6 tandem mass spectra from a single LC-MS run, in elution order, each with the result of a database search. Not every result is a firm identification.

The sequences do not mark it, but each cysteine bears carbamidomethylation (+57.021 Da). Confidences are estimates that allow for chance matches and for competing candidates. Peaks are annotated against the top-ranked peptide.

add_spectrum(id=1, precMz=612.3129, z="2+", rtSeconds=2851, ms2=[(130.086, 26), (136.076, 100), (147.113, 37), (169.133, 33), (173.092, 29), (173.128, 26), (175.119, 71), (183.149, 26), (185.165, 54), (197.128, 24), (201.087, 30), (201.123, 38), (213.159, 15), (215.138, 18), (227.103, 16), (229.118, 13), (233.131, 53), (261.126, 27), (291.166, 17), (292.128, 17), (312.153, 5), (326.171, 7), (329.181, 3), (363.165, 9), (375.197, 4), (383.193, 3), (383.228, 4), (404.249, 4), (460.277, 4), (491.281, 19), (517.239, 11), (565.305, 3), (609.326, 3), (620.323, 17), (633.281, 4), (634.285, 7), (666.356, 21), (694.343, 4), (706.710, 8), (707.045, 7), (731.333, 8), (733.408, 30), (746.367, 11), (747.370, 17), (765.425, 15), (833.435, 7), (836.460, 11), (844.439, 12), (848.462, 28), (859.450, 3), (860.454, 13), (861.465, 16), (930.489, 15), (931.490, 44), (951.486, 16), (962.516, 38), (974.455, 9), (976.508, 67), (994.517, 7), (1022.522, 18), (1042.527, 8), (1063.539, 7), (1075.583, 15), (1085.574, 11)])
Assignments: 175.12 [y1 +R] | 375.20 [y3 +AE] | 633.28 [y5 +EE] | 746.37 [y6 +L] | 859.45 [y7 +L] | 930.49 [y8 +A] | 292.13 [b2 +YQ] | 363.17 [b3 +A] | 136.08 [immonium Y] | 634.29 [y5 M+1] | 747.37 [y6 M+1] | 860.45 [y7 M+1] | 861.47 [y7 M+2] | 931.49 [y8 M+1]
Assignment: YQALLEEAER at M+2 (likely, 75%)

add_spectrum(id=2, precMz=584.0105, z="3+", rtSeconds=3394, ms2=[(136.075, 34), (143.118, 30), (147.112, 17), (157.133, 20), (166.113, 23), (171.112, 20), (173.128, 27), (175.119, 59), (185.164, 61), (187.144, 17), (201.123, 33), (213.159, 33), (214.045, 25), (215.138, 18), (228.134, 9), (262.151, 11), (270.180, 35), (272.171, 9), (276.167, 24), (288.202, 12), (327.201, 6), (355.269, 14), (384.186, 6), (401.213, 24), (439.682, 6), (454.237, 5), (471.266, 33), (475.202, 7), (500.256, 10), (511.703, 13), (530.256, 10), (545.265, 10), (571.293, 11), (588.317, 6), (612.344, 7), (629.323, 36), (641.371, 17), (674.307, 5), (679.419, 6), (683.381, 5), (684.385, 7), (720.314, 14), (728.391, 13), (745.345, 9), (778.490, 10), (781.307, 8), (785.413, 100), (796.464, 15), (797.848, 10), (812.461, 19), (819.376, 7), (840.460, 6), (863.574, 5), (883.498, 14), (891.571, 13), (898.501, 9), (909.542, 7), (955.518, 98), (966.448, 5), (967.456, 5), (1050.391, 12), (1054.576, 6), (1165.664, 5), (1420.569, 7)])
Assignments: 175.12 [y1 +R] | 471.27 [y4 +PAQ] | 641.37 [y6 +GI] | 840.46 [y8 +AQ] | 612.34 [b6] | 683.38 [b7 +A] | 796.46 [b8 +L] | 909.54 [b9 +I] | 1165.66 [b12 +AQG] | 454.24 [y4-17] | 157.13 [a2] | 684.39 [b7 M+1]
Assignment: ALGVRDALIAQGIPAQR at M+1 (near certain, 99%)
Elemental formula: C76H133N25O22

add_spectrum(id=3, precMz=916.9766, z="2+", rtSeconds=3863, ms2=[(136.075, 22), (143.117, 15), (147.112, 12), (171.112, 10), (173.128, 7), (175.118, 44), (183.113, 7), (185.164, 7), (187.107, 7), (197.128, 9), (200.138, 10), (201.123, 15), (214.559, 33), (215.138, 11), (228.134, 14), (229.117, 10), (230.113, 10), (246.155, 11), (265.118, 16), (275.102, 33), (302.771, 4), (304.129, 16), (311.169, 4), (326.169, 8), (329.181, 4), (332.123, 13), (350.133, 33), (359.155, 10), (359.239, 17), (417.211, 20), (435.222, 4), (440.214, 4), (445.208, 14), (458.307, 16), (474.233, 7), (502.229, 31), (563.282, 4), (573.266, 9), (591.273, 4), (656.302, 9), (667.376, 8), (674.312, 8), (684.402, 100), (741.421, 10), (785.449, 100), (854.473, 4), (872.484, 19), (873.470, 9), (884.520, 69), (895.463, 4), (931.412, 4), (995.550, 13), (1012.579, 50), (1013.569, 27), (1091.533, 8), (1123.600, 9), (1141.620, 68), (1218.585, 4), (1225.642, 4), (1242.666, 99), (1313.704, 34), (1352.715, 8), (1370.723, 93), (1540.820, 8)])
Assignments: 175.12 [y1 +R] | 246.16 [y2 +A] | 359.24 [y3 +L] | 458.31 [y4 +V] | 684.40 [y6 +PE] | 785.45 [y7 +T] | 884.52 [y8 +V] | 1012.58 [y9 +Q] | 1141.62 [y10 +Q[+0.9840]] | 1242.67 [y11 +T] | 1313.70 [y12 +A] | 1370.72 [y13 +G] | 1540.82 [y15 +GL] | 350.13 [b3 +EYG] | 591.27 [b6 +LGA] | 667.38 [y6-17] | 995.55 [y9-17] | 1123.60 [y10-18] | 1225.64 [y11-17] | 1352.72 [y13-18] | 275.10 [b2-18] | 332.12 [b3-18] | 445.21 [b4-18] | 502.23 [b5-18] | 573.27 [b6-18] | 674.31 [b7-18] | 931.41 [b9-18] | 265.12 [a2] | 563.28 [a6] | 143.12 [int GL-28] | 171.11 [int GL] | 173.13 [int VT-28] | 183.11 [int VT-18] | 200.14 [int QV-28] | 201.12 [int VT] | 228.13 [int QV] | 229.12 [int EV] | 230.11 [int GAT] | 311.17 [int QVT-18] | 326.17 [int PEV] | 329.18 [int QVT] | 359.16 [int TQ[+0.9840]Q] | 136.08 [immonium Y]
Assignment: EYGLGATQ[+0.9840]QVTPEVLAR (very likely, 90%); alternatively EYGLGATQQ[+0.9840]VTPEVLAR (long shot, 5%)
The doubt is over which residue is modified.
Elemental formula: C80H129N21O28

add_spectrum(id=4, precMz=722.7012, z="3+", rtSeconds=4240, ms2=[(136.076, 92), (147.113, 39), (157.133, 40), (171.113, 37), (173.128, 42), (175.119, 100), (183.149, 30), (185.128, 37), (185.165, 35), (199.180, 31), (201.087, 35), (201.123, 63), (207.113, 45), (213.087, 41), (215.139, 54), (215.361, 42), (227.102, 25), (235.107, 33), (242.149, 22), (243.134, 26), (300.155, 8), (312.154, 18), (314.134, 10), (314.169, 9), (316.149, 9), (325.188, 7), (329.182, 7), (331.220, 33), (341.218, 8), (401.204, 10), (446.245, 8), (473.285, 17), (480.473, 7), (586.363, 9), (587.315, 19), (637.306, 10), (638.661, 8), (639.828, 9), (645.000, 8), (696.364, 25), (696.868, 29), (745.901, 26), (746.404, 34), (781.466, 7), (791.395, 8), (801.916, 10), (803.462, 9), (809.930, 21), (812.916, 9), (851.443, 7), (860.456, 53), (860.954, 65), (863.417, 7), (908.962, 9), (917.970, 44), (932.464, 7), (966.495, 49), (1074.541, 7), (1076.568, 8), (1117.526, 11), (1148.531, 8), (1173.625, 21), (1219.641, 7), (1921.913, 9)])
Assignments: 175.12 [y1 +R] | 331.22 [y2 +R] | 446.25 [y3 +D] | 639.83 [y10^2] | 696.36 [y11^2 +L] | 745.90 [y12^2 +V] | 809.93 [y13^2 +Q] | 860.46 [y14^2 +T] | 917.97 [y15^2 +D] | 966.50 [y16^2 +P] | 235.11 [b2 +FS] | 1148.53 [y9-17] | 851.44 [y14-18^2] | 908.96 [y15-18^2] | 207.11 [a2] | 314.13 [int PDT] | 329.18 [int TQV] | 341.22 [int QVL] | 136.08 [immonium Y] | 696.87 [y11^2 M+1] | 746.40 [y12^2 M+1] | 860.95 [y14^2 M+1]
Assignment: FSPDTQVLLQAEYLN[+0.9840]DRR (likely, 70%); alternatively FSPDTQVLLQ[+0.9840]AEYLNDRR (long shot, 25%)
The doubt is over which residue is modified.

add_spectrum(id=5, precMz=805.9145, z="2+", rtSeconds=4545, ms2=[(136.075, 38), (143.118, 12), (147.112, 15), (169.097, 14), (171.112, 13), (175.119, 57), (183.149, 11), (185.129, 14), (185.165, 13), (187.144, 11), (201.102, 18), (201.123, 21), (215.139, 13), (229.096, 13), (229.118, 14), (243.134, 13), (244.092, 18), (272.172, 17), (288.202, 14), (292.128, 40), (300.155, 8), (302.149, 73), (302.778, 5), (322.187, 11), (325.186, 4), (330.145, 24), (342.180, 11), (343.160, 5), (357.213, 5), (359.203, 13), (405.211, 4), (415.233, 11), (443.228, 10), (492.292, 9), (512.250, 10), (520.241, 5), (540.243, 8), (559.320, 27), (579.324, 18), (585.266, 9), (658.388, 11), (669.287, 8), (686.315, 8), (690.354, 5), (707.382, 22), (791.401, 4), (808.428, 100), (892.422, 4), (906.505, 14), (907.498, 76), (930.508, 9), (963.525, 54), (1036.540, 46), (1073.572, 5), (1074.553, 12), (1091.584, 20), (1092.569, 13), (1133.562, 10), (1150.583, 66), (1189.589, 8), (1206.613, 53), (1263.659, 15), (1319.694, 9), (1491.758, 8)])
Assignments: 175.12 [y1 +R] | 272.17 [y2 +P] | 359.20 [y3 +S] | 559.32 [y5 +SL] | 658.39 [y6 +V] | 906.51 [y8 +TF] | 963.53 [y9 +G] | 1091.58 [y10 +Q] | 1206.61 [y11 +N[+0.9840]] | 1319.69 [y12 +L] | 292.13 [b3 +SGF] | 405.21 [b4 +L] | 520.24 [b5 +N[+0.9840]] | 342.18 [y3-17] | 1073.57 [y10-18] | 1074.55 [y10-17] | 1189.59 [y11-17]
Assignment: SGFLN[+0.9840]QGTFVSLSPR (near certain, 99%)
Elemental formula: C72H111N19O23

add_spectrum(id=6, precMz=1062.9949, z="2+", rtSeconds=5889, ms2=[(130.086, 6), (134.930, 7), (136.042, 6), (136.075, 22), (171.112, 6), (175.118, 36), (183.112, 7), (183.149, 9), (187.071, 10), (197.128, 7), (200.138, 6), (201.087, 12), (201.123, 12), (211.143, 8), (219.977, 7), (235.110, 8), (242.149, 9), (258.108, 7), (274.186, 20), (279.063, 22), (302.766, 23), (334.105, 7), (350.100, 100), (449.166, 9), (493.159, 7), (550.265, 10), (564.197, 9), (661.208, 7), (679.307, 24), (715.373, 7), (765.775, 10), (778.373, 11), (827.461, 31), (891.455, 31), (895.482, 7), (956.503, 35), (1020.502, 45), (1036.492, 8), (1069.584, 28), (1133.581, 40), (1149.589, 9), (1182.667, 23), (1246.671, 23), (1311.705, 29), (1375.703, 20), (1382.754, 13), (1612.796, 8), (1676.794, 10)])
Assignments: 175.12 [y1 +R] | 274.19 [y2 +V] | 550.27 [y4 +M[+15.9949]E] | 679.31 [y5 +E] | 778.37 [y6 +V] | 891.46 [y7 +L] | 1020.50 [y8 +E] | 1133.58 [y9 +L] | 1246.67 [y10 +L] | 1375.70 [y11 +E] | 1676.79 [y14 +DDA] | 187.07 [b2 +AD] | 350.10 [b3 +M[+31.9898]] | 449.17 [b4 +V] | 564.20 [b5 +D] | 827.46 [y7-64] | 956.50 [y8-64] | 1069.58 [y9-64] | 1182.67 [y10-64] | 1311.71 [y11-64] | 1382.75 [y12-64] | 715.37 [y12-17^2] | 1612.80 [y14-64] | 661.21 [b6-18] | 201.09 [int AE] | 279.06 [int DM[+31.9898]] | 493.16 [int DM[+31.9898]VD]
Assignment: ADM[+31.9898]VDDAELLELVEM[+15.9949]EVR (very likely, 90%)
Elemental formula: C87H145N21O36S2

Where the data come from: The proteins underwent trypsin digestion. Mass spectrometer used: Q Exactive.